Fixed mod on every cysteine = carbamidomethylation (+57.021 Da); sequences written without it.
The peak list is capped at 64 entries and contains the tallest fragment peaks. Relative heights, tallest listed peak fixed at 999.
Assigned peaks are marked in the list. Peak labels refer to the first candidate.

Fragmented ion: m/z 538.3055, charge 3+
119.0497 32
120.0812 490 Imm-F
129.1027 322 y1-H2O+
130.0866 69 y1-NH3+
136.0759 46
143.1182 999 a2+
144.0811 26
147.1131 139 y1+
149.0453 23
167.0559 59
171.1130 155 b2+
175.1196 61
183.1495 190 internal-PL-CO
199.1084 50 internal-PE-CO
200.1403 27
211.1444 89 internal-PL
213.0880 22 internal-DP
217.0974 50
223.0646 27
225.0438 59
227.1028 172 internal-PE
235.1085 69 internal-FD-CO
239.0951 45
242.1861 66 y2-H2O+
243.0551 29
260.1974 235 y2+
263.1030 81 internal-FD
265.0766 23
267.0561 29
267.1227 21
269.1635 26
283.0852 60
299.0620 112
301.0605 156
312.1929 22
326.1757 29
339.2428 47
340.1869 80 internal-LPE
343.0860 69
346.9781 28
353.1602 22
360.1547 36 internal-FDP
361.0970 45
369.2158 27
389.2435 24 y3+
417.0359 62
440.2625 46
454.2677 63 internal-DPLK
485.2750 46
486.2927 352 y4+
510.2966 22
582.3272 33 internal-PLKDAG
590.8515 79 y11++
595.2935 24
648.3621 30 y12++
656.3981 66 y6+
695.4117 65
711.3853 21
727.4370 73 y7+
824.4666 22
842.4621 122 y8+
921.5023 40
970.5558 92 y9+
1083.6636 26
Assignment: GIFDPLKDAGLPELK (almost certain)
Mods: none
Molecular formula: C75H121N17O22
Matched intensity: 73%
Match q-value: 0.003
Protein: Small ribosomal subunit protein bS16 (rpsP, A0A0K2GGK0)
Organism: Nitrospira moscoviensis
Neutral mass: 1611.895 Da
Specificity: one end was not made by the enzyme
Order not shown by the fragments: G1-I2, P5-L6, G10-L11

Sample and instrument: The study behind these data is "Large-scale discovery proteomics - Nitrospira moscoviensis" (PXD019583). The sample was taken from Nitrospira moscoviensis. Sample details: strain: M-1; genome: NZ_CP011801.1; material: cells; medium: NOB mineral salts medium with nitrite; setting: membrane bioreactor, steady state; extract: membrane protein fraction (DDM solubilised). The protease here was trypsin. Spectra from Q Exactive.